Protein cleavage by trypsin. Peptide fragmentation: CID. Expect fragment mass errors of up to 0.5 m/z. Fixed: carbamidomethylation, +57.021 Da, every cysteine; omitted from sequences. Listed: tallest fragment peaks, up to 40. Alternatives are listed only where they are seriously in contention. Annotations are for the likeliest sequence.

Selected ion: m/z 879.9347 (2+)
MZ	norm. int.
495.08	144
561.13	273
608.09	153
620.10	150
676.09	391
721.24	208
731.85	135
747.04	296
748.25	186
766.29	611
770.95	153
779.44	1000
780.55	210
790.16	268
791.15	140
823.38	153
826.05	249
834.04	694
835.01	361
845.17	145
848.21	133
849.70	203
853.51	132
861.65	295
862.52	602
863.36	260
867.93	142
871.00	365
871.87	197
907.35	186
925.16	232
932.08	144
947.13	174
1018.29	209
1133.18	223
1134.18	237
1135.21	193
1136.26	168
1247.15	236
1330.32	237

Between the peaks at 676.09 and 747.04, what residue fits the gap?
Spacing 70.95 -> alanine (A), residue mass 71.04.

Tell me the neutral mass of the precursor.
A neutral mass of 1757.855 Da follows from (m/z − 1.00728) × 2.

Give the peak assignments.
y6 = 561.13, y7 +D = 676.09, y8 +A = 747.04, y9 +S = 834.04, y10 +L = 947.13, y11 +A = 1018.29, y12 +D = 1133.18, y16++ = 779.44, b9 = 925.16, b5-H2O = 495.08, b6-H2O = 608.09, b9-H2O = 907.35, p-H2O++ = 871.00, y9 M+1 = 835.01

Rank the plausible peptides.
- NSPTIIDALSADGSGGQR (99%)

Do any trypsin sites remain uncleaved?
Zero.

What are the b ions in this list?
b9.

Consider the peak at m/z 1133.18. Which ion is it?
m/z 1133.18: y12, the last 12 residues (DALSADGSGGQR), charge 1+.